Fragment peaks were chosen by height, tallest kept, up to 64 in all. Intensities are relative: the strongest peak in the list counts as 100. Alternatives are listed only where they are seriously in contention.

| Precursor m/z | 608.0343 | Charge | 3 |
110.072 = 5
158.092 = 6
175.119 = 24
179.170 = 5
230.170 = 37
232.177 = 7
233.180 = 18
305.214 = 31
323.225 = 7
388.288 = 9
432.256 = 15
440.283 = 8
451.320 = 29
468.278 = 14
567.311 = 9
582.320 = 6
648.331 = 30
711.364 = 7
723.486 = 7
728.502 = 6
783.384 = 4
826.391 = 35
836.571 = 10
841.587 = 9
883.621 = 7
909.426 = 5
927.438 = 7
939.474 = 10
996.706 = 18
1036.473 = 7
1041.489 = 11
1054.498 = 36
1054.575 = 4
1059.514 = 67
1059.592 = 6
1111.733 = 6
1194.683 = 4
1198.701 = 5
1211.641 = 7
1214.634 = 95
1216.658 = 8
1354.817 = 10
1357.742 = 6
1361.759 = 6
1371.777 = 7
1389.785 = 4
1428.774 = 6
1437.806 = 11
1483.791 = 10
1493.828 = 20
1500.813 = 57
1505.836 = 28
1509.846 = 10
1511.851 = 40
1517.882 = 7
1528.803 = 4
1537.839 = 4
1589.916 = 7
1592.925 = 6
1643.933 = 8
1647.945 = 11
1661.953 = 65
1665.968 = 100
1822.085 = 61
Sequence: (tmtpro)-YNEDIK(tmtpro)K(tmtpro) [0.90]
Molecular formula: C64[13C]21H139N13[15N]6O23
Monoisotopic mass: 1821.0818 Da
Error: -0.4 ppm
Matched intensity: 22%
Bond coverage: 6 of 6
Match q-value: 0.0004
From protein: Mitochondrial fission 1 protein (FIS1, A0A9F2R4C5)
Location: 47-53
Taxon: Python bivittatus
Measured neutral mass: 1821.081 Da
Stretches of unproven order: none
Labelled peaks:
mz,ion
305.214,intact tag
440.283,a1
451.320,y1
468.278,b1
582.320,b2
711.364,b3
826.391,b4
883.621,y2
939.474,b5
996.706,y3
1111.733,y4
1354.817,y6
1371.777,b6
1822.085,prec

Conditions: Species sampled: Python bivittatus. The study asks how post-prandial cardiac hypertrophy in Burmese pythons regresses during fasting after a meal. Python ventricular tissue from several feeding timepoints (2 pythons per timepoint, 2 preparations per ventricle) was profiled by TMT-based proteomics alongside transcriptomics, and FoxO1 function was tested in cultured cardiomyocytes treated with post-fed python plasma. For digestion, trypsin was used. Which instrument? Q Exactive HF-X. Where isotope peaks gave a fragment's charge, it was converted to its singly charged m/z.